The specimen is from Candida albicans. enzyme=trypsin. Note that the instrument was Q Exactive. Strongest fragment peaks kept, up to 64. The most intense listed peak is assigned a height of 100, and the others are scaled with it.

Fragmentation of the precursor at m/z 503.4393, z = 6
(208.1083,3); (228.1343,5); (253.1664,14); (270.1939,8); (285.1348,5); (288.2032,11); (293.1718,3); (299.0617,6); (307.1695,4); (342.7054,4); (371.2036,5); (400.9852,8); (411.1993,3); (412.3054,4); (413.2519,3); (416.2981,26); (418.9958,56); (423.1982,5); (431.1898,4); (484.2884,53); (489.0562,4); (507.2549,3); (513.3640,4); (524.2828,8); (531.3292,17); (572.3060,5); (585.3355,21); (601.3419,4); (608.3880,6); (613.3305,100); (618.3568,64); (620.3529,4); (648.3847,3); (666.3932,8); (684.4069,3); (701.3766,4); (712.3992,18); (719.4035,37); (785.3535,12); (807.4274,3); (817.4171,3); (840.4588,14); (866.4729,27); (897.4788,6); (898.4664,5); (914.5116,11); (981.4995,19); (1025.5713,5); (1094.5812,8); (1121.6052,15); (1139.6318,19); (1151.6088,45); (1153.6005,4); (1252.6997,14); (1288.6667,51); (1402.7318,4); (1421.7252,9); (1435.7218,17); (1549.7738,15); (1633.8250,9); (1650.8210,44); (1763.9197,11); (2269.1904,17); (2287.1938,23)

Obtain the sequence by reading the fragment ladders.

Precursor m/z 503.4393 at 6+ works out to 3014.592 Da neutral mass.

Starting from water plus a proton (19.018), the y series reads from the C-terminus:
y2 288.2032: +269.1854 = a gap (could be L/I + R, in either order)
y3 416.2981: +128.0949 = K
y4 531.3292: +115.0311 = D
y5 618.3568: +87.0276 = S
y6 719.4035: +101.0467 = T
y7 866.4729: +147.0694 = F
y8 981.4995: +115.0266 = D
y9 1094.5812: +113.0817 = L/I
y10 1151.6088: +57.0276 = G
y11 1288.6667: +137.0579 = H
y12 1435.7218: +147.0551 = F
y13 1549.7738: +114.0520 = N
y14 1650.8210: +101.0472 = T
y15 1763.9197: +113.0987 = L/I
Remainder from the last y ion to MH+: 1251.68 = a gap, not read here

b series | from N-terminus | start H+ (1.007):
b2 270.1939: +269.1866 = a gap (could be L/I + R, in either order)
b4 484.2884: +214.0945 = a gap (could be D + V, in either order)
b5 613.3305: +129.0421 = E
b6 712.3992: +99.0687 = V
b7 840.4588: +128.0596 = Q
b8 897.4788: +57.0200 = G
b9 1025.5713: +128.0925 = K
b11 1252.6997: +227.1284 = a gap (could be A + R, or L/I + N, or Q + V, in either order)

Result: [269.1866][214.0945]EVQGK[227.1284]LTNFHGLDFTSDK[269.1854], incomplete where a mass is shown. Mass does not tell L from I, so L stands for either.

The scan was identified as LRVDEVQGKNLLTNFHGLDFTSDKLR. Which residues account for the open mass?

269.1866 = LR (calculated 269.185)
214.0945 = VD (calculated 214.095)
227.1284 = NL (calculated 227.127)
269.1854 = LR (calculated 269.185)
Its calculated mass is 3014.594 Da, and the precursor gives 3014.592.

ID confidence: high, 99%
Peak identities:
- 228.1343: internal-VQ
- 253.1664: b2-NH3
- 270.1939: b2
- 285.1348: internal-FH
- 288.2032: y2
- 307.1695: b5²⁺
- 371.2036: internal-RVD
- 413.2519: internal-VQGK
- 416.2981: y3
- 423.1982: internal-HGLD
- 484.2884: b4
- 531.3292: y4
- 585.3355: a5
- 613.3305: b5
- 618.3568: y5
- 684.4069: a6
- 712.3992: b6
- 719.4035: y6
- 840.4588: b7
- 866.4729: y7
- 897.4788: b8
- 981.4995: y8
- 1025.5713: b9
- 1094.5812: y9
- 1121.6052: b10-H2O
- 1151.6088: y10
- 1252.6997: b11
- 1288.6667: y11
- 1435.7218: y12
- 1549.7738: y13
- 1650.8210: y14
- 1763.9197: y15
- 2287.1938: y20-NH3